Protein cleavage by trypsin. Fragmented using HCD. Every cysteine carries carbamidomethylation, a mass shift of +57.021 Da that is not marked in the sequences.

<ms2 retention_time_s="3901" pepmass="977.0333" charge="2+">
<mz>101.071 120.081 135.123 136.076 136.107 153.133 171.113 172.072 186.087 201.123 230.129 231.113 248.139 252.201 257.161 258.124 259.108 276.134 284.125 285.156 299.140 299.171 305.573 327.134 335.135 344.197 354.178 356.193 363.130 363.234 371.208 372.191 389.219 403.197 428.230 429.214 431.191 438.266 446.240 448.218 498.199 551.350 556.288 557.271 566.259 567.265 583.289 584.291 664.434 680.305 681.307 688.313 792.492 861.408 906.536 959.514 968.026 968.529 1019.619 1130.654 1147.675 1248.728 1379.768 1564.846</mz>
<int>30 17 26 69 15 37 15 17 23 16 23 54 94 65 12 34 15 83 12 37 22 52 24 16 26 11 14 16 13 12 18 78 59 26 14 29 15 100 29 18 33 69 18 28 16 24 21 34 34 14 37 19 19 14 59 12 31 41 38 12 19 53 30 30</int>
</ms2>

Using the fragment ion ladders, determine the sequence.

Converting the precursor at m/z 977.0333 (2+) to neutral mass gives 1952.052 Da.

y ladder as read from the C-terminus, with water plus a proton (19.018) as the base:
y1 153.133: +134.115 = K(+6.02)
y2 252.201: +99.068 = V
y ion 438.266: +186.065 = a gap consistent with W, or A + D, or E + G
y ion 551.350: +113.084 = L/I
y ion 664.434: +113.084 = L/I
y ion 792.492: +128.058 = Q
y ion 906.536: +114.044 = N
y ion 1019.619: +113.083 = L/I
y ion 1147.675: +128.056 = Q
y ion 1248.728: +101.053 = T
y ion 1379.768: +131.040 = M
y ion 1564.846: +185.078 = a gap consistent with A + N, or G + Q
Intact peptide (MH+) less the final y ion: 388.21 = a gap, not read here

The b series goes from the N-terminus, and its starting value is a proton (1.007):
b2 276.134: +275.127 = a gap consistent with F + Q, or K + M(+15.99)
b3 389.219: +113.085 = L/I
b4 446.240: +57.021 = G

b 446.240 plus y 1379.768 differs from the neutral mass plus two protons by 128.06 = Q

These steps get as far as [275.127 Da]LGQMTQLNQLL[186.065 Da]VK[+6.0201], leaving the gaps open. L stands for leucine or isoleucine, which have the same mass.

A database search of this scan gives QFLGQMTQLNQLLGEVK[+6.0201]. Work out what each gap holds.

275.127 Da is QF, whose residues add up to 275.127.
186.065 Da is GE, whose residues add up to 186.064.
Total: 1952.050 Da calculated, 1952.052 Da from the precursor.

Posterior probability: 0.99
Interpreted peaks: {"y_1": 153.133, "y_2": 252.201, "y_4": 438.266, "y_5": 551.350, "y_6": 664.434, "y_7": 792.492, "y_8": 906.536, "y_9": 1019.619, "y_10": 1147.675, "y_11": 1248.728, "y_12": 1379.768, "y_14": 1564.846, "b_2": 276.134, "b_3": 389.219, "b_4": 446.240, "y_1-H2O": 135.123, "y_1-NH3": 136.107, "y_3-H2O": 363.234, "y_10-NH3": 1130.654, "b_2-H2O": 258.124, "b_2-NH3": 259.108, "b_3-H2O": 371.208, "b_3-NH3": 372.191, "b_4-H2O": 428.230, "b_4-NH3": 429.214, "b_5-H2O": 556.288, "b_5-NH3": 557.271, "b_6-NH3": 688.313, "a_1": 101.071, "a_2": 248.139, "parent-H2O++": 968.026, "parent-NH3++": 968.529, "int(LG)": 171.113, "int(GQ)": 186.087, "int(LGQ)": 299.171, "int(QLN)": 356.193, "F immonium": 120.081}